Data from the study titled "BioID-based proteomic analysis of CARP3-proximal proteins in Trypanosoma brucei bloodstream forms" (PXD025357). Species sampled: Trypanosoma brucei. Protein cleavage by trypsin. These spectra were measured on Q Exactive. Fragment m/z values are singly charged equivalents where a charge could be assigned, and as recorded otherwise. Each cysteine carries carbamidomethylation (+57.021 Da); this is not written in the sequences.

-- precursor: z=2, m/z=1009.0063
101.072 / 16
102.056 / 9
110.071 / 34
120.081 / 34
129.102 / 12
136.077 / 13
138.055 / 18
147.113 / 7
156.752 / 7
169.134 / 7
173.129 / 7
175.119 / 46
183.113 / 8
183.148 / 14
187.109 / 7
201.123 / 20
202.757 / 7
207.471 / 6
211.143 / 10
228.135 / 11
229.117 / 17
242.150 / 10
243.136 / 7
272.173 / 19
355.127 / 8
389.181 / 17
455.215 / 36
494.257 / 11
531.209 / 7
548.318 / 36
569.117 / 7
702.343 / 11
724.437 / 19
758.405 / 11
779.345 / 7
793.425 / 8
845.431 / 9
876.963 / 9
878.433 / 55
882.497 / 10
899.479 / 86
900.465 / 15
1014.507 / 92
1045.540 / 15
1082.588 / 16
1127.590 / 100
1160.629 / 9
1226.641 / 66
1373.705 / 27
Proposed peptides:
1. LSEENAFVIN[Deamidated]GFFPYIR - 98%
Theoretical neutral mass: 2015.9993 Da
Precursor mass error: -0.6 ppm
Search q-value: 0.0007
Organism: Trypanosoma brucei
Identified fragments: imm(E) at 102.056, imm(F) at 120.081, imm(Y) at 136.077, a2 at 173.129, y1 at 175.119, b2-H2O at 183.113, b2 at 201.123, IN[Deamidated] internal at 229.117, y4 at 548.318, y7 at 899.479, y8 at 1014.507, y9 at 1127.590